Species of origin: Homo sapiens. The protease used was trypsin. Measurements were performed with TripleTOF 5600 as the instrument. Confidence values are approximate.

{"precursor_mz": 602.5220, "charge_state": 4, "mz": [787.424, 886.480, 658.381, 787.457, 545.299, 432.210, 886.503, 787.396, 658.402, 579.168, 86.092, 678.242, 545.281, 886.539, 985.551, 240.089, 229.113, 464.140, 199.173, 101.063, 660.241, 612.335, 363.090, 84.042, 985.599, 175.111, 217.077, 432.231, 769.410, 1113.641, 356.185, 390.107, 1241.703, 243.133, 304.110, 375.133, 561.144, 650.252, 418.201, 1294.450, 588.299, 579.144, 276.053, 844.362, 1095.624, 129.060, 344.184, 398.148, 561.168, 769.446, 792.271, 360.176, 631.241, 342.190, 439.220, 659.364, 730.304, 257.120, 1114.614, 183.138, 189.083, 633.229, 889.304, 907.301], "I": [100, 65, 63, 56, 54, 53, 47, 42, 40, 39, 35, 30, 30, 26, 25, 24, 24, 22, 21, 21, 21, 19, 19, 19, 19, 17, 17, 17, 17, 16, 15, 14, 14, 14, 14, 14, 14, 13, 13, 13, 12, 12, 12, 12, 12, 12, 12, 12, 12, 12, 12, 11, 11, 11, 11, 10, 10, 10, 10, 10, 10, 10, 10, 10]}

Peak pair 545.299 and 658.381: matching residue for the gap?
The residue matching the gap of 113.082 is leucine or isoleucine (L/I), residue mass 113.084.

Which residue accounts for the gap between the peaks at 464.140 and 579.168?
Here the gap is 115.028, a match for aspartate (D) with its residue mass of 115.027.

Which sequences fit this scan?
{"TDSC[Carbamidomethyl]DVNDC[Carbamidomethyl]VQQVVELLQER": "near certain"}

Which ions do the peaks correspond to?
787.42 is y6, 658.38 is y5, 545.30 is y4, 432.21 is y3, 886.50 is y7, 579.17 is b5, 678.24 is b6, 985.55 is y8, 464.14 is b4, 660.24 is b6-H2O, 612.34 is y10-H2O++, 84.04 is imm E-H2O, 217.08 is b2, 769.41 is y6-H2O, 1113.64 is y9, 390.11 is int NDC[Carbamidomethyl], 1241.70 is y10, 304.11 is b3, 375.13 is int C[Carbamidomethyl]DV, 1294.45 is b11, 1095.62 is y9-H2O, 561.17 is b5-H2O, 792.27 is b7, 189.08 is a2, 889.30 is b8-H2O, 907.30 is b8

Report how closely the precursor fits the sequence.
Calculated m/z 602.5271 implies an error of -8.4 ppm.

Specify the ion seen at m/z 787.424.
The ion y6 gives the peak at m/z 787.424; it corresponds to the last 6 residues (ELLQER), charge 1+.